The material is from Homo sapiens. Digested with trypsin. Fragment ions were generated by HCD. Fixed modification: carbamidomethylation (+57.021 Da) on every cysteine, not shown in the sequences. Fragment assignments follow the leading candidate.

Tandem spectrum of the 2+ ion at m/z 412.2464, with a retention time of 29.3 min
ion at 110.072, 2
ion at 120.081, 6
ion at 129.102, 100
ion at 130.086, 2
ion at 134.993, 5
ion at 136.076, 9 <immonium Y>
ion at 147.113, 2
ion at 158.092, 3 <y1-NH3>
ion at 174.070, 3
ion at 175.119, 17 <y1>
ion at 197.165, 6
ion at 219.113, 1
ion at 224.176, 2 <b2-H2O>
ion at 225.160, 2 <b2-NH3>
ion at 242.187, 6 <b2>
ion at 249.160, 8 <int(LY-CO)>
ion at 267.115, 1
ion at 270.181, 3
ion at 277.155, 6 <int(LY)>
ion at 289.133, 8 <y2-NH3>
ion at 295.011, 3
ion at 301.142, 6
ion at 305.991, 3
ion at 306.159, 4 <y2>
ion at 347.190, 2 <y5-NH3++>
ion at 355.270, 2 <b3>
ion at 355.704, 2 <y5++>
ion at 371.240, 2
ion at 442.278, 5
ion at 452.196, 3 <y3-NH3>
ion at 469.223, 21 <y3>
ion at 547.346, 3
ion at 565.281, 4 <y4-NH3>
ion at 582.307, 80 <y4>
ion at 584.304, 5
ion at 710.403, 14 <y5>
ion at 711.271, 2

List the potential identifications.
IKLYMR, secure

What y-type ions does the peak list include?
y1, y2, y3, y4 and y5.

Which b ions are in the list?
b2 and b3.

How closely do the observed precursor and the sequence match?
Error -0.4 ppm vs. calculated m/z 412.2466.

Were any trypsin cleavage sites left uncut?
Missed cleavages: 1; C-terminal to K2.